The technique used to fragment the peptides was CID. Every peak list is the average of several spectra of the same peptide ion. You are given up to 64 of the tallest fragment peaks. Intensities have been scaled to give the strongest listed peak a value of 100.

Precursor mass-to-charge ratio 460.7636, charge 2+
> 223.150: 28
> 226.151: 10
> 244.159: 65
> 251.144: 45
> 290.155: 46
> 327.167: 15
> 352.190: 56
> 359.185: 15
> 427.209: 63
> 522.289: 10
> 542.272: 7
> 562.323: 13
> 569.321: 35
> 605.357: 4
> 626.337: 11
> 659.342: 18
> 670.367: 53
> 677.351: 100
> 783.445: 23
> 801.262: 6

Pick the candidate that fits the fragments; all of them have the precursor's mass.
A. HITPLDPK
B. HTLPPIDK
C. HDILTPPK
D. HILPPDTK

A
Matching the b and y ions to the spectrum gives 9 for A, 3 for B, 3 for C and 3 for D.

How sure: 99%
Fragment assignments:
244.159 y2 +PK
359.185 y3 +D
569.321 y5 +PL
670.367 y6 +T
783.445 y7 +I
251.144 b2 +HI
352.190 b3 +T
562.323 b5 +PL
677.351 b6 +D
226.151 y2-H2O
327.167 y6-NH3^2
659.342 b6-H2O
223.150 a2
427.209 int(TPLD)